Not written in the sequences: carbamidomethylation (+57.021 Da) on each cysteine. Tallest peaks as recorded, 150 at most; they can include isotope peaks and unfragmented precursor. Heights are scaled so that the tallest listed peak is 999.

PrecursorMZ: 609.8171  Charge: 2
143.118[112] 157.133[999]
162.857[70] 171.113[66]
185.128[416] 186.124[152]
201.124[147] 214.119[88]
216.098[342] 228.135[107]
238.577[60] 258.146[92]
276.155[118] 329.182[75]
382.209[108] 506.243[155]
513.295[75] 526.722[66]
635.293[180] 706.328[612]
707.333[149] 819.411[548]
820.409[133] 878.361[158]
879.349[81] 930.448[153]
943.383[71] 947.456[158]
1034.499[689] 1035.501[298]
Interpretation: ALSQLAETEEK, 99%
Modifications: none
Formula: C51H87N13O21
Monoisotopic mass: 1217.6139 Da
Share of listed intensity explained: 84%
Cleavages seen: 7 of 10
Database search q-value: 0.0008
Protein match: Sorting nexin-2 (BV898_05376, A0A1W0WZC1)
What each peak is:
157.133,a2
185.128,b2
201.124,internal-LS
216.098,internal-SQ
258.146,y2-H2O
276.155,y2
329.182,internal-LSQ
382.209,b4-H2O
506.243,y4
513.295,b5
635.293,y5
706.328,y6
707.333,y6 isotope
819.411,y7
820.409,y7 isotope
930.448,y8-NH3
947.456,y8
1034.499,y9
1035.501,y9 isotope

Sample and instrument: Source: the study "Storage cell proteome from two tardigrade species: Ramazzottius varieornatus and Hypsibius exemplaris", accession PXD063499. Species in the dataset: Ramazzottius varieornatus and Hypsibius exemplaris. Conditions of this sample: material: storage cells; treatment: starved 48 h. The proteins were cleaved with trypsin. The peptide ions were fragmented by HCD; the mass spectrometer was Orbitrap Exploris 480.